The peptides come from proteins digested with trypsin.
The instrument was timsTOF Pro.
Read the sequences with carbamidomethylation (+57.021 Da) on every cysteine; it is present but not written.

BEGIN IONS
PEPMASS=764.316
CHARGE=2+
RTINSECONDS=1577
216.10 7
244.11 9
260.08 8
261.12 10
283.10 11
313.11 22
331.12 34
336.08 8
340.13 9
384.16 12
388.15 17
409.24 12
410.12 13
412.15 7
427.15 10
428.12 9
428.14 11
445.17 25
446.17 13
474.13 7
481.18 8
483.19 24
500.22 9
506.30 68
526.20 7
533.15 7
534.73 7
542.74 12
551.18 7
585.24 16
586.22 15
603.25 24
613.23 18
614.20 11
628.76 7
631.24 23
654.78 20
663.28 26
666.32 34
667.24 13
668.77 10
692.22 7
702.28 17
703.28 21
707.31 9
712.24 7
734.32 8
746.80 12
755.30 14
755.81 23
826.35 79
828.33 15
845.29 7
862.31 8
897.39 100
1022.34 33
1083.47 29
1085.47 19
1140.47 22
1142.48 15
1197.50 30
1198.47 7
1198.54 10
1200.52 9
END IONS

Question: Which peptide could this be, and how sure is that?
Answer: DSQGGWACCPYVK (0.99)

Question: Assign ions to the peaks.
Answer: 409.24 [y3] | 506.30 [y4] | 666.32 [y5] | 826.35 [y6] | 897.39 [y7] | 1083.47 [y8] | 1140.47 [y9] | 1197.50 [y10] | 663.28 [y11^2+] | 331.12 [b3] | 388.15 [b4] | 445.17 [b5] | 631.24 [b6] | 702.28 [b7] | 862.31 [b8] | 1022.34 [b9] | 654.78 [y11-NH3^2+] | 313.11 [b3-H2O] | 427.15 [b5-H2O] | 428.14 [b5-NH3] | 613.23 [b6-H2O] | 845.29 [b8-NH3] | 603.25 [a6] | 755.30 [p-H2O^2+] | 755.81 [p-NH3^2+] | 216.10 [SQ internal] | 261.12 [PY internal]